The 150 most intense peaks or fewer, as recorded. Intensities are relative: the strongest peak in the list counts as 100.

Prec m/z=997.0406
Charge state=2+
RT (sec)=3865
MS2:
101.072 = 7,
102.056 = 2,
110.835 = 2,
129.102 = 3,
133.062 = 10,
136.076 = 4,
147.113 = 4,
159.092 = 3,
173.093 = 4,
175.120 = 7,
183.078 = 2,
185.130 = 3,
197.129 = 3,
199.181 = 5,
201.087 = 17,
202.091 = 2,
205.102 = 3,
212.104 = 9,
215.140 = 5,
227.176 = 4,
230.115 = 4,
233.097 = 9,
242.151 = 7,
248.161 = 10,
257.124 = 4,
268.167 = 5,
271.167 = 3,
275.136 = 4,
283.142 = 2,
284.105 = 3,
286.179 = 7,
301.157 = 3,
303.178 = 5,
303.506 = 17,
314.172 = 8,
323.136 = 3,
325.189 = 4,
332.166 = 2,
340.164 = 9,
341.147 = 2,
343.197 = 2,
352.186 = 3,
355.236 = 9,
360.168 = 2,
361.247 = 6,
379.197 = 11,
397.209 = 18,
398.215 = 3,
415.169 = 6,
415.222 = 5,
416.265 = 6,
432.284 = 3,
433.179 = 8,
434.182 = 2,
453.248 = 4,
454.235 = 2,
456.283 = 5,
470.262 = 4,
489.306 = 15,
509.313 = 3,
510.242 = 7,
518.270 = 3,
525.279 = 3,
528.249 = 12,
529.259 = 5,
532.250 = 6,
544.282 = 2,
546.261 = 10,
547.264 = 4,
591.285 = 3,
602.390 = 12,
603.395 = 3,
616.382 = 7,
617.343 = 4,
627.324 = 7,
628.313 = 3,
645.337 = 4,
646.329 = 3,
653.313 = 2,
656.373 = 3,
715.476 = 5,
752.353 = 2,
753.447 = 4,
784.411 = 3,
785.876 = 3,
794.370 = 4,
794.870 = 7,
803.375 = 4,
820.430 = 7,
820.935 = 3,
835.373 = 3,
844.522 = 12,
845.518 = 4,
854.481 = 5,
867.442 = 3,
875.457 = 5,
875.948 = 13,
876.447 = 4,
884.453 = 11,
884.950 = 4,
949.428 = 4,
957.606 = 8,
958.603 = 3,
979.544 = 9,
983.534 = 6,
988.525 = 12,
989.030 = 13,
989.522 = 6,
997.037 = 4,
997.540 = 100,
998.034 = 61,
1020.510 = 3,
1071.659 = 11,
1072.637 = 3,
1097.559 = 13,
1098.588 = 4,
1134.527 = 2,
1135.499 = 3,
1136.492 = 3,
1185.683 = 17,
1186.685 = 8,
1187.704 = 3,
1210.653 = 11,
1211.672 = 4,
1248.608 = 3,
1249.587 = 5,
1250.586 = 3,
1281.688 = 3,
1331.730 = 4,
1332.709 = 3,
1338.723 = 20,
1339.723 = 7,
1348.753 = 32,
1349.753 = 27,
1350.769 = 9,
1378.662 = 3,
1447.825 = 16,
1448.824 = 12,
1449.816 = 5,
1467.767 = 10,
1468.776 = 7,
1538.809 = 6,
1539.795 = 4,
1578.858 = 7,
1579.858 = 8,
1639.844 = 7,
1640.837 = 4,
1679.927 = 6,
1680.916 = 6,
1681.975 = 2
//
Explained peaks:
147.11,y1
248.16,y2
361.25,y3
432.28,y4
489.31,y5
602.39,y6
715.48,y7
844.52,y8
957.61,y9
1071.66,y10
1185.68,y11
1348.75,y12
1447.83,y13
1578.86,y14
1679.93,y15
201.09,b2
314.17,b3
415.22,b4
546.26,b5
645.34,b6
129.10,y1-H2O
1331.73,y12-NH3
183.08,b2-H2O
397.21,b4-H2O
528.25,b5-H2O
627.32,b6-H2O
102.06,a1
173.09,a2
286.18,a3
518.27,a5
988.53,prec-NH3^2
997.04,prec^2
242.15,internal LGA
332.17,internal TMV
343.20,internal GAIT
355.24,internal ILGA
470.26,internal NIEI
136.08,imm Y
202.09,b2 13C
398.22,b4-H2O 13C
547.26,b5 13C
603.40,y6 13C
845.52,y8 13C
958.60,y9 13C
989.03,prec-NH3^2 13C
1186.69,y11 13C
1349.75,y12 13C
1448.82,y13 13C
1449.82,y13 13C2
1579.86,y14 13C
Candidates:
* EAITMVYNNIEILGAITK [0.99]
Modifications: none | Formula: C89H149N21O28S | Monoisotopic mass: 1992.0602 Da | Intensity explained: 38% | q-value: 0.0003 | Observed mass: 1992.067 Da

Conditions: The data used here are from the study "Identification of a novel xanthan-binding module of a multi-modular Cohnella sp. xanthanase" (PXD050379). Material from Cohnella sp. was analysed. Recorded for this sample: strain: 56 VKM B-36720; genome: JAZDQE000000000; material: culture supernatant (secretome); extract: in-gel tryptic digest. The sample was digested using trypsin. The measurements used Q Exactive HF as the mass spectrometer and HCD for fragmentation.